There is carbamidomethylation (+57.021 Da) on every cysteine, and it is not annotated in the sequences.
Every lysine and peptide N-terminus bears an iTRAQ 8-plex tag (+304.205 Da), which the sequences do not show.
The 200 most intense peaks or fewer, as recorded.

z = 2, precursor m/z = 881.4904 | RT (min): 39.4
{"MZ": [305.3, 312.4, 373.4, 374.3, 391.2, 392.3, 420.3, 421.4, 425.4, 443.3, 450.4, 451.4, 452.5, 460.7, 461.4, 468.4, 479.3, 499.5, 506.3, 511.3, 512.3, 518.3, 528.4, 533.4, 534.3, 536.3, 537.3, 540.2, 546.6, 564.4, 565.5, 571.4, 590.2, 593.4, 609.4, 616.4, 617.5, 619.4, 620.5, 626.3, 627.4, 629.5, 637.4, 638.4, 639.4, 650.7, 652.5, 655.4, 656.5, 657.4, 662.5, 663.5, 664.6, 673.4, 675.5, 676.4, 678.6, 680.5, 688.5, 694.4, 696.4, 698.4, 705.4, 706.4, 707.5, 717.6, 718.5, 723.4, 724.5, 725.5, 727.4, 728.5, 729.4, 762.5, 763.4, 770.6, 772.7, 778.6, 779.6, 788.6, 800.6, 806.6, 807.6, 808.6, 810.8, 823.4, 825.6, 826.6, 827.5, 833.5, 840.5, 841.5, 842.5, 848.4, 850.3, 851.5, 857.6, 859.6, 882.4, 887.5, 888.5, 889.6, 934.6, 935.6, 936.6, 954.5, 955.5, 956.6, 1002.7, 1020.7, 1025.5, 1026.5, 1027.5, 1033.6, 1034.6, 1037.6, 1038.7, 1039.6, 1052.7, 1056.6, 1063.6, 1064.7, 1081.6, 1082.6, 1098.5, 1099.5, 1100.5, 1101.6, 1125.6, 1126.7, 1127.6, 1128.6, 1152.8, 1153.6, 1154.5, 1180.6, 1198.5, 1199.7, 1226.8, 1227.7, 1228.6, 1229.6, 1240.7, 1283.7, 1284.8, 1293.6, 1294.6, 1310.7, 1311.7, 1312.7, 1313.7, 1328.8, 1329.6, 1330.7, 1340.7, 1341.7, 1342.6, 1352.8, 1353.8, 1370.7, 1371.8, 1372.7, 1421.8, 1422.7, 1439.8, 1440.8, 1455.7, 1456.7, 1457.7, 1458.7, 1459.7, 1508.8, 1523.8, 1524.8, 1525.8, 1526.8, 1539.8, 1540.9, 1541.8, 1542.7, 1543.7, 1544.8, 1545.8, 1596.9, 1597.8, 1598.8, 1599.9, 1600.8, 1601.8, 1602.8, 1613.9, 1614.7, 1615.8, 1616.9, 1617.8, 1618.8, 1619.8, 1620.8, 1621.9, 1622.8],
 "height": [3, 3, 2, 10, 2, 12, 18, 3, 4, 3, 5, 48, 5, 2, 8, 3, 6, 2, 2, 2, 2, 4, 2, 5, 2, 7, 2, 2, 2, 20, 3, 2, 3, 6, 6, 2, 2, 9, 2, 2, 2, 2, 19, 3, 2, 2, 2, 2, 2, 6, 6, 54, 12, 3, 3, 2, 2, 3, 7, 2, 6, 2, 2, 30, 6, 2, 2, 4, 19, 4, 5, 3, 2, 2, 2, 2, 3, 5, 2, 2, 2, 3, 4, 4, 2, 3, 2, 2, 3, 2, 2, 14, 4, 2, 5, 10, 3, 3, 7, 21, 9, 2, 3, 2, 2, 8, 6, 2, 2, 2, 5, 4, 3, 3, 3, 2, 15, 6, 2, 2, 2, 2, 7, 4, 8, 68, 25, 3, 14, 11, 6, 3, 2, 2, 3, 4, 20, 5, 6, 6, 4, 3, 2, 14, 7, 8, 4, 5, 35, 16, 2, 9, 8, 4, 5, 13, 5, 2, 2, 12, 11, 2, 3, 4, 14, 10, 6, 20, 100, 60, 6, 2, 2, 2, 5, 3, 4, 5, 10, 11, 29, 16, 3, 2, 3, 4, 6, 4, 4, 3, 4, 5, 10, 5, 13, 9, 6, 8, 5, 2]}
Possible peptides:
1. SSGTSYPDVLK (firm)
Chemical formula: C64[13C]14H128N18[15N]2O25
Bonds covered: 10 of 10
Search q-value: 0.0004
Source protein: Serine protease 1 (PRSS1, P00760)
Ions assigned:
m/z 564.4: y2
m/z 663.5: y3
m/z 778.6: y4
m/z 1038.7: y6
m/z 1125.6: y7
m/z 1283.7: y9
m/z 1370.7: y10
m/z 392.3: b1
m/z 479.3: b2
m/z 536.3: b3
m/z 637.4: b4
m/z 724.5: b5
m/z 887.5: b6
m/z 1099.5: b8
m/z 1198.5: b9
m/z 1311.7: b10
m/z 857.6: y5-H2O
m/z 1020.7: y6-H2O
m/z 1352.8: y10-H2O
m/z 461.4: b2-H2O
m/z 518.3: b3-H2O
m/z 619.4: b4-H2O
m/z 706.4: b5-H2O
m/z 1081.6: b8-H2O
m/z 1180.6: b9-H2O
m/z 609.4: a4
m/z 451.4: y1 or a2
m/z 537.3: b3 iso1
m/z 565.5: y2 iso1
m/z 620.5: b4-H2O iso1
m/z 638.4: b4 iso1
m/z 664.6: y3 iso1
m/z 707.5: b5-H2O iso1
m/z 725.5: b5 iso1
m/z 779.6: y4 iso1
m/z 888.5: b6 iso1
m/z 1039.6: y6 iso1
m/z 1082.6: b8-H2O iso1
m/z 1100.5: b8 iso1
m/z 1126.7: y7 iso1
m/z 1199.7: b9 iso1
m/z 1284.8: y9 iso1
m/z 1312.7: b10 iso1
m/z 1371.8: y10 iso1

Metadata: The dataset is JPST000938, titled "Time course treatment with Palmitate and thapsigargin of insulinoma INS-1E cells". Species: Rattus rattus. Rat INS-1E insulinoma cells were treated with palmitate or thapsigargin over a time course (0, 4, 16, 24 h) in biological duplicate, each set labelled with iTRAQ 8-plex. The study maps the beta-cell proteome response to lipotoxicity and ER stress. Recorded for this sample: material: INS-1E insulinoma cells; strain: INS-1E. The protease here was trypsin. Note that the data were acquired on LTQ Orbitrap Velos with CID fragmentation. Fragment tolerance: 0.5 m/z.